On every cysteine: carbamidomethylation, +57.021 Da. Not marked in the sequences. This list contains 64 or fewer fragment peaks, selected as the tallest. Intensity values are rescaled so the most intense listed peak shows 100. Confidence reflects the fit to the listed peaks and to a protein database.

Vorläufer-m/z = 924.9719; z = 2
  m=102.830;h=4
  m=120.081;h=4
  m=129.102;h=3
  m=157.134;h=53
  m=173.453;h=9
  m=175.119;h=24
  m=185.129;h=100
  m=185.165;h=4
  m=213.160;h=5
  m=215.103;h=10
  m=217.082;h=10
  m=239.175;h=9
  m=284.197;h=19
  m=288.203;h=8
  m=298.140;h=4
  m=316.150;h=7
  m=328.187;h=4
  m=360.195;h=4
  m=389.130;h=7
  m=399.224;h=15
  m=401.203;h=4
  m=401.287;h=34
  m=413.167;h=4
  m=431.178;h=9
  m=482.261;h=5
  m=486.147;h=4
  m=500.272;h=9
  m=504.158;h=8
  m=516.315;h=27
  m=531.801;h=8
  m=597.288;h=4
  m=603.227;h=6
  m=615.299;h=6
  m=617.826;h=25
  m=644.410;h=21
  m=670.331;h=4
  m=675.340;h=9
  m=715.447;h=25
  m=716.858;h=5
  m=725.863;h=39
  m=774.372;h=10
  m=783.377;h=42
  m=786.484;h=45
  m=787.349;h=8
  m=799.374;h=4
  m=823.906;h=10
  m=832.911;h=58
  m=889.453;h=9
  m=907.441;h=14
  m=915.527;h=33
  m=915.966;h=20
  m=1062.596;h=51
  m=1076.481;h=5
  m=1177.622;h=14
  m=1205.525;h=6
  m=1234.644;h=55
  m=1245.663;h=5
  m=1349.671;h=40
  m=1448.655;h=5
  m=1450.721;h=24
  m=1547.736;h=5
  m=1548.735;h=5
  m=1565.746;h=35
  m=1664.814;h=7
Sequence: ALVDTDGDFEAAKDLLR [very high, 99%]
Molecular formula: C80H129N21O29
Calculated mass: 1847.9265 Da
Precursor error: +1.5 ppm
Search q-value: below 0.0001
From protein: Elongation factor Ts (tsf, A0AA86DXB7)
Species: Sulfurospirillum multivorans
Residues the ladder does not order: none
Annotation:
185.129	b2
832.911	y15^2
1234.644	y11
157.134	a2
1062.596	y9
786.484	y7
783.377	y14^2
1349.671	y12
725.863	y13^2
1565.746	y14
401.287	y3
915.527	y8
516.315	y4
617.826	y11^2
715.447	y6
1450.721	y13
175.119	y1
644.410	y5
915.966	prec-H2O^2
284.197	b3
399.224	b4
1177.622	y10
215.103	internal-VD
823.906	y15-H2O^2
217.082	internal-DT
774.372	y14-H2O^2
431.178	internal-VDTD
500.272	b5
675.340	y12^2
889.453	y16^2
531.801	y9^2
787.349	b8
288.203	y2
316.150	internal-VDT
1664.814	y15
389.130	internal-DTDG
1205.525	b12
615.299	b6
716.858	y13-H2O^2
213.160	internal-LV
1548.735	y14-H2O iso1
1547.736	y14-H2O
1448.655	b14
482.261	b5-H2O
328.187	internal-LVD
185.165	internal-LV-CO
597.288	b6-H2O
120.081	immonium F
298.140	internal-VDT-H2O

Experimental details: The study's record names Sulfurospirillum multivorans and Sulfurospirillum cavolei NBRC 109482. The sample: material: cells; extract: crude extract, short SDS gel cleanup. The protein sample was treated with trypsin for digestion. Mass spectrometer: Orbitrap Fusion. Fragmentation method: HCD.